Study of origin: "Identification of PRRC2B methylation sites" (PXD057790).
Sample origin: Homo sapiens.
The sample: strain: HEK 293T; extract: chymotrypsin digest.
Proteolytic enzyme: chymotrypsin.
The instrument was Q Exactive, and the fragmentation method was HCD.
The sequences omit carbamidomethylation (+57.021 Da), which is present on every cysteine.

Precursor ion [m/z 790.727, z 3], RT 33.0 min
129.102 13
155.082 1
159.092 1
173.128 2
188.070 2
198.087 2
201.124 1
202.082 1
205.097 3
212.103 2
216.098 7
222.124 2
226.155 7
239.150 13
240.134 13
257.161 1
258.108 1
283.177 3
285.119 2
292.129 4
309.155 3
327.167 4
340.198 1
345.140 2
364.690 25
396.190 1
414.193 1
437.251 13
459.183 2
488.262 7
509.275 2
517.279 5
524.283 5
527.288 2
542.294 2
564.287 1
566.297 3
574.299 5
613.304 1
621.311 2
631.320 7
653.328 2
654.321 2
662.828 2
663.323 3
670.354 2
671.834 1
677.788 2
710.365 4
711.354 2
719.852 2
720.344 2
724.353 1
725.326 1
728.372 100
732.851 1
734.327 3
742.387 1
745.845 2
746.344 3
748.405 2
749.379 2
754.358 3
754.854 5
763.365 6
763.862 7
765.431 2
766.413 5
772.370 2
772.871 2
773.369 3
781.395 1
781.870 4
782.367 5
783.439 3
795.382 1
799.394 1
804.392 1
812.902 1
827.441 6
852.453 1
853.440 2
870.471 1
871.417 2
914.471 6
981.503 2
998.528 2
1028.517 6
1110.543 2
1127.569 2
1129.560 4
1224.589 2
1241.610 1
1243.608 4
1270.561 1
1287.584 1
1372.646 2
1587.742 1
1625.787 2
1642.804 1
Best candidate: QKPTQSISQENTNSVPGGPKSW
Estimated probability: 0.99
Modifications: none; Bonds covered: 16 of 21; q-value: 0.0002; Protein match: Protein PRRC2B (PRRC2B, Q5JSZ5); Organism: Homo sapiens; Residues the ladder does not order: Q1-K2, P3-S6, P19-K20
Fragment matches: 155.08 (int. PG) | 159.09 (immonium W) | 173.13 (int. SI-CO) | 198.09 (int. QS-H2O) | 201.12 (int. SI) | 202.08 (int. NS) | 205.10 (y1) | 212.10 (int. PGG) | 216.10 (int. QS) | 226.16 (int. KP) | 239.15 (b2-H2O) | 240.13 (b2-NH3) | 257.16 (b2) | 258.11 (int. QE) | 283.18 (int. GPK) | 292.13 (y2) | 309.16 (int. PGGP) | 327.17 (b6-NH3++) | 340.20 (int. GGPK) | 345.14 (int. SQE) | 364.69 (y7++) | 437.25 (b4-H2O) | 459.18 (int. SQEN) | 517.28 (y4) | 524.28 (int. PGGPKS) | 564.29 (b10++) | 566.30 (b5-NH3) | 574.30 (y5) | 613.30 (y6-H2O) | 621.31 (b11++) | 631.32 (y6) | 653.33 (b6-NH3) | 662.83 (b12-H2O++) | 663.32 (b12-NH3++) | 670.35 (b6) | 671.83 (b12++) | 710.37 (y7-H2O) | 719.85 (b13-H2O++) | 720.34 (b13-NH3++) | 728.37 (y7) | 763.37 (b14-H2O++) | 763.86 (b14-NH3++) | 765.43 (b7-H2O) | 766.41 (b7-NH3) | 772.37 (b14++) | 772.87 (b14++ M+1) | 773.37 (b14++ M+2) | 783.44 (b7) | 812.90 (b15-H2O++) | 827.44 (y8) | 852.45 (b8-H2O) | 853.44 (b8-NH3) | 870.47 (b8) | 914.47 (y9) | 981.50 (b9-NH3) | 998.53 (b9) | 1028.52 (y10) | 1110.54 (b10-NH3) | 1127.57 (b10) | 1129.56 (y11) | 1224.59 (b11-NH3) | 1241.61 (b11) | 1243.61 (y12) | 1372.65 (y13) | 1587.74 (y15) | 1625.79 (b15-NH3) | 1642.80 (b15)